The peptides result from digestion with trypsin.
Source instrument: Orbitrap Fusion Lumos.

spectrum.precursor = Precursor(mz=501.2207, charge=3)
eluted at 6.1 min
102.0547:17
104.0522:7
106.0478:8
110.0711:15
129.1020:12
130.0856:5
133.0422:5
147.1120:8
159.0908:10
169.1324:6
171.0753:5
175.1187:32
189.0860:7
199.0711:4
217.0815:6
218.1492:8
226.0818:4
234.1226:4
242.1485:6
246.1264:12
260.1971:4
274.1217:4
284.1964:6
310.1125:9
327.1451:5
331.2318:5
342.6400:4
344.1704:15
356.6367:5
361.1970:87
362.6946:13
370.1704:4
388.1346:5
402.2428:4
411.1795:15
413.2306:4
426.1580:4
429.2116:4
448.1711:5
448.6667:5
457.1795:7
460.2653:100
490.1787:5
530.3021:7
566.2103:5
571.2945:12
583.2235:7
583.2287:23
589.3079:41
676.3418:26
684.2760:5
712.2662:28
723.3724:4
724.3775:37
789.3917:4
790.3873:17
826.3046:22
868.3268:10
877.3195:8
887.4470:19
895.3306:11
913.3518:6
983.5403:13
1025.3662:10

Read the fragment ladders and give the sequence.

Given a precursor m/z of 501.2207 and a charge of 3+, the neutral mass equals 1500.640 Da.

Reading the y ions from the C-terminus, with water plus a proton (19.018) as the start:
y1 175.1187: +156.1009 = R
y2 361.1970: +186.0783 = W
y3 460.2653: +99.0683 = V
y4 589.3079: +129.0426 = E
y5 676.3418: +87.0339 = S
y6 790.3873: +114.0455 = N
Delta (MH+ - last y): 711.26 = a gap (residues unknown)

b ladder from the N-terminus, baseline proton = 1.007:
b2 274.1217: +273.1144 = a gap that may be C(+57.02) + L/I, or S + W (this step gives no order)
b3 411.1795: +137.0578 = H
b5 583.2287: +172.0492 = a gap that may be D + G (this step gives no order)
b6 712.2662: +129.0375 = E
b7 826.3046: +114.0384 = N
b8 913.3518: +87.0472 = S

Reading, N- to C-terminus: [273.1144]H[172.0492]ENSEVWR (unresolved stretches are given as masses).

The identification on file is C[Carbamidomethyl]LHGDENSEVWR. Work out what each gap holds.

273.1144 Da is C[Carbamidomethyl]L, whose residues add up to 273.115.
172.0492 Da is GD, whose residues add up to 172.048.
The peptide's calculated mass is 1500.642 Da.

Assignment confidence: 99%
Fragment matches: 102.0547: imm(E), 110.0711: imm(H), 133.0422: a1, 159.0908: imm(W), 175.1187: y1, 189.0860: internal SE-CO, 199.0711: internal SE-H2O, 217.0815: internal SE, 246.1264: a2, 274.1217: b2, 310.1125: internal HGD, 344.1704: y2-NH3, 356.6367: b6 2+, 361.1970: y2, 411.1795: b3, 448.1711: b8-H2O 2+, 448.6667: b8-NH3 2+, 457.1795: b8 2+, 460.2653: y3, 571.2945: y4-H2O, 583.2287: b5, 589.3079: y4, 676.3418: y5, 684.2760: a6, 712.2662: b6, 790.3873: y6, 826.3046: b7, 895.3306: b8-H2O, 913.3518: b8, 1025.3662: b9-NH3